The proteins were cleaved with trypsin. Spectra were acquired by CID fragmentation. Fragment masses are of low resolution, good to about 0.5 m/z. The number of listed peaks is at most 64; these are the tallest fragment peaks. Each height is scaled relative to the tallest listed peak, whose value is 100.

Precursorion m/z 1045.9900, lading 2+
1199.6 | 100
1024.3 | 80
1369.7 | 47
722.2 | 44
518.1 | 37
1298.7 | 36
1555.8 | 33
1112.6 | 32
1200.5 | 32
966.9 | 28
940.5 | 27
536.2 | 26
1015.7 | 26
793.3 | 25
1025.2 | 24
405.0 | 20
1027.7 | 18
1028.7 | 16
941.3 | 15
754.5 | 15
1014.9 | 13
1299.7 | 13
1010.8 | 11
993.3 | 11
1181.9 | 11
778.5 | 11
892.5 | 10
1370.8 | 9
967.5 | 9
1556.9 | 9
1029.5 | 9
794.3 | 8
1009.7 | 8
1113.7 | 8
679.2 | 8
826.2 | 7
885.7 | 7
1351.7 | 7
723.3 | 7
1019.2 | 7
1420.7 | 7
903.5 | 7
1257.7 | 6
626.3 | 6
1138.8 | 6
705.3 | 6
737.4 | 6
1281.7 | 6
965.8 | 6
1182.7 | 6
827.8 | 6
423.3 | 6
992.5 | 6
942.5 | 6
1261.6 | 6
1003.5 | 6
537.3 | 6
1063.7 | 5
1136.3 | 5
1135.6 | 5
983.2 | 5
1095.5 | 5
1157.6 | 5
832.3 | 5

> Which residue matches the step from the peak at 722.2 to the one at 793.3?
Taking the difference yields 71.1, in agreement with alanine (A), residue mass 71.0.

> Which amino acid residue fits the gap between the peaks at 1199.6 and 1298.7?
The interval measures 99.1 and matches valine (V), residue mass 99.1.

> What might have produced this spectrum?
[Carbamyl]-DYTIWAVSGDSVQNHIDK
Posterior probability: 90%
Could also be: none in contention

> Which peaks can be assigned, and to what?
626.3 -> y5, 754.5 -> y6, 940.5 -> y8, 1112.6 -> y10, 1199.6 -> y11, 1298.7 -> y12, 1369.7 -> y13, 1555.8 -> y14, 778.5 -> y14(2+), 966.9 -> y17(2+), 423.3 -> b3, 536.2 -> b4, 722.2 -> b5, 793.3 -> b6, 892.5 -> b7, 737.4 -> y6-17, 1095.5 -> y10-17, 1281.7 -> y12-17, 1351.7 -> y13-18, 405.0 -> b3-18, 518.1 -> b4-18, 705.3 -> b5-17, 537.3 -> b4 13C, 723.3 -> b5 13C, 794.3 -> b6 13C, 941.3 -> y8 13C, 1113.7 -> y10 13C, 1200.5 -> y11 13C, 1299.7 -> y12 13C, 1370.8 -> y13 13C, 1556.9 -> y14 13C